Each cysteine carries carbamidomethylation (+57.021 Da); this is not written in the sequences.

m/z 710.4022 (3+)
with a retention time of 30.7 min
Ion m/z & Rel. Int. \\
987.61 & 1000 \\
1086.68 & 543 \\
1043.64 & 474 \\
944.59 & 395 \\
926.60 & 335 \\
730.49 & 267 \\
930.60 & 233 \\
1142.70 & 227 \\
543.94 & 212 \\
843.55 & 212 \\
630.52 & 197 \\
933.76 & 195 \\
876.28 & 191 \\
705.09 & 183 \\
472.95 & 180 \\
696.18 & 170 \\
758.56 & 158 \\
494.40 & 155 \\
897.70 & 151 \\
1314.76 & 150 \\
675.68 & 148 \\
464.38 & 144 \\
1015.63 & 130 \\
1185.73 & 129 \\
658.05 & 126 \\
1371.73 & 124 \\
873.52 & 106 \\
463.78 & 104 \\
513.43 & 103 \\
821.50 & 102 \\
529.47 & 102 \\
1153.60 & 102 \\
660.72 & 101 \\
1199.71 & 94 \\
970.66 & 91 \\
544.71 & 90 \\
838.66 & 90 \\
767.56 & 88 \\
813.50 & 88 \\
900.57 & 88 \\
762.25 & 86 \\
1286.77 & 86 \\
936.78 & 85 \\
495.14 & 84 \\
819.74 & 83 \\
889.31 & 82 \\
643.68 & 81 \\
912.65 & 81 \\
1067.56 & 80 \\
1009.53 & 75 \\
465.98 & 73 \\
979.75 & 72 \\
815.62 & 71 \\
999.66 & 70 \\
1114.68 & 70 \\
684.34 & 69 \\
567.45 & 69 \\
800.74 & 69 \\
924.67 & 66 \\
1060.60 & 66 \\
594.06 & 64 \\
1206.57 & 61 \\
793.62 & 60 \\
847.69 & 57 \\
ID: TRELTEITVVGGDKTGLIAR
Confidence in the match: confident, 99%
Other possibilities: -
Bonds covered: 11 of 19 | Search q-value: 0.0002 | Order taken from the database: T1-R2, E3-E6, G16-R20
Ion assignments: y9++ = 465.98, b8++ = 472.95, y10++ = 494.40, y5 = 529.47, y11++ = 543.94, y6 = 630.52, b6 = 730.49, y7 = 758.56, b7 = 843.55, y8 = 873.52, b8-H2O = 926.60, y9 = 930.60, b18-H2O++ = 933.76, y18++ = 936.78, b8 = 944.59, y10 = 987.61, a9 = 1015.63, b9 = 1043.64, y11 = 1086.68, b10 = 1142.70, y12 = 1185.73, b11 = 1199.71, y13 = 1286.77, b13 = 1371.73

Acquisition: Recorded for this sample: run type: fraction series; organism: Candidatus Nanohaloarchaeum antarcticus with Halorubrum lacusprofundi (enrichment co-culture); material: cells (whole cell protein extract); extract: SDS-PAGE gel slice, in-gel trypsin digest; fraction: gel slice below 52 kDa. The peptides result from digestion with trypsin. Tandem mass spectra were obtained on Orbitrap Fusion Lumos. Fragments were measured at unit resolution, so match them within 0.5 m/z.